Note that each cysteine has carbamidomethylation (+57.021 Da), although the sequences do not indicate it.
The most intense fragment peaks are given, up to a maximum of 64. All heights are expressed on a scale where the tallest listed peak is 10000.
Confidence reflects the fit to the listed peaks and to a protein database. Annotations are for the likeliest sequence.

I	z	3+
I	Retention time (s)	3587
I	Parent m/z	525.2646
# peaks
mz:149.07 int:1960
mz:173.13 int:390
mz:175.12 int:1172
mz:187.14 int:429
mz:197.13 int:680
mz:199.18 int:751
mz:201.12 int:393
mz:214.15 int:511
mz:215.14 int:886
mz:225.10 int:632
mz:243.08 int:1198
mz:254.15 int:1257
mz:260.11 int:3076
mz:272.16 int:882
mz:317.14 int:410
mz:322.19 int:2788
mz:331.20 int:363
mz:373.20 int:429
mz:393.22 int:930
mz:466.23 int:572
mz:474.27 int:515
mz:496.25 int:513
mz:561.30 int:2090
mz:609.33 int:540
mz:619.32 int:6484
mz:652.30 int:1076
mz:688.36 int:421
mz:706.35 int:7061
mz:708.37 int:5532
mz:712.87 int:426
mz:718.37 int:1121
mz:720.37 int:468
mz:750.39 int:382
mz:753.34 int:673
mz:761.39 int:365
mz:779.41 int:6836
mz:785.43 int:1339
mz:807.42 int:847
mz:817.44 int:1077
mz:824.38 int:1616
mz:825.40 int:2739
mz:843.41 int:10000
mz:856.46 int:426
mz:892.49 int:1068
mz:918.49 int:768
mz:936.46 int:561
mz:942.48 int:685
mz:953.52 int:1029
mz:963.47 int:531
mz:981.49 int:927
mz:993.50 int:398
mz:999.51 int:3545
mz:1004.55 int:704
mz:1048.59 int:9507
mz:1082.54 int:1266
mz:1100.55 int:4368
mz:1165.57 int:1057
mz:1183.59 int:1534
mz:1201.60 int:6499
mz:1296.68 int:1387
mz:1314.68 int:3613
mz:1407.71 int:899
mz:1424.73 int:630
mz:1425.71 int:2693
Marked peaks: 843.41 y7 | 706.35 y6 | 1201.60 y11 | 619.32 y5 | 1100.55 y10 | 1314.68 y12 | 999.51 y9 | 260.11 b2 | 322.19 y2 | 825.40 y7-H2O | 1425.71 y13-NH3 | 1183.59 y11-H2O | 1296.68 y12-H2O | 1082.54 y10-H2O | 243.08 b2-NH3 | 175.12 y1 | 981.49 y9-H2O | 215.14 internal-IT | 942.48 y8 | 197.13 internal-IT-H2O | 225.10 internal-HS | 1424.73 y13-H2O | 187.14 internal-IT-CO | 712.87 y13-H2O^2
Rank 1: MQITTGVHSPAEFR
Conf.: firm, 99%
Mods: none | Calculated mass: 1572.7719 Da | Matched intensity: 56% | Bonds covered: 10 of 13 | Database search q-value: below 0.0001
Probable co-eluting peptide: ASIAFSEAVR (2+, m/z 525.78): 272.16 b3 | 474.27 y4 | 561.30 y5 | 708.37 y6 | 779.41 y7 | 892.49 y8

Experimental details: Conditions of this sample: organism: Cuerna striata; material: spermatostyles (pooled from several males); extract: SDS-PAGE gel slice, in-gel tryptic digest; fraction: gel slice 2. The proteins were cleaved with trypsin. Instrument for these spectra: Orbitrap Fusion Lumos.